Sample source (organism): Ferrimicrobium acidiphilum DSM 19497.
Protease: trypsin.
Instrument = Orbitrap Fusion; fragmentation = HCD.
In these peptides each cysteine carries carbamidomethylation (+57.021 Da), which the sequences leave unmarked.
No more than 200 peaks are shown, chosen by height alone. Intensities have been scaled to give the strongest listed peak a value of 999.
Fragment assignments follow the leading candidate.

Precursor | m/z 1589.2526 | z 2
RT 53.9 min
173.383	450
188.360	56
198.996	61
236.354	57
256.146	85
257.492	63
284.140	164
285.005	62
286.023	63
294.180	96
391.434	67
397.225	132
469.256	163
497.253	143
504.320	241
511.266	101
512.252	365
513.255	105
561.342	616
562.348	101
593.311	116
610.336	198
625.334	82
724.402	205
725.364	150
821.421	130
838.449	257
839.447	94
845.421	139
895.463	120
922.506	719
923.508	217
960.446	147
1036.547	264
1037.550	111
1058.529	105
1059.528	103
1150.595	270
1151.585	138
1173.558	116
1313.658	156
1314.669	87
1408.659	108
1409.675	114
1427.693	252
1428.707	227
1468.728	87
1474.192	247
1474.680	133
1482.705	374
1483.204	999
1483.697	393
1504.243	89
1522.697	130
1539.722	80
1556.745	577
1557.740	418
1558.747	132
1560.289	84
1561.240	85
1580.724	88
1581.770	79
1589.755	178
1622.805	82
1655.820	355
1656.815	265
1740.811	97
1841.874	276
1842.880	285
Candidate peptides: no confident match
Neutral mass: 3176.491 Da